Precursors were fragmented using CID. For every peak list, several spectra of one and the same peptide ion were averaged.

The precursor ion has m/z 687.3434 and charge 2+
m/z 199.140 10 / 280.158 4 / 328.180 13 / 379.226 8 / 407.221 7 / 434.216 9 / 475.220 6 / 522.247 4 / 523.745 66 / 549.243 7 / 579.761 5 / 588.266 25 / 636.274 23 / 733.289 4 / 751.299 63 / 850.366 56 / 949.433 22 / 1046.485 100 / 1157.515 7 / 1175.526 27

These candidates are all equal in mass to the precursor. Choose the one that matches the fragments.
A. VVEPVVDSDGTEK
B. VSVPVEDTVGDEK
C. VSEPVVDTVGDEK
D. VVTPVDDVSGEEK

Candidate A, VVEPVVDSDGTEK.

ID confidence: secure
Fragment assignments: 434.22: y4; 549.24: y5; 636.27: y6; 751.30: y7; 850.37: y8; 949.43: y9; 475.22: y9++; 1046.49: y10; 523.75: y10++; 1175.53: y11; 588.27: y11++; 199.14: b2; 328.18: b3; 733.29: y7-H2O; 1157.52: y11-H2O; 407.22: b4-H2O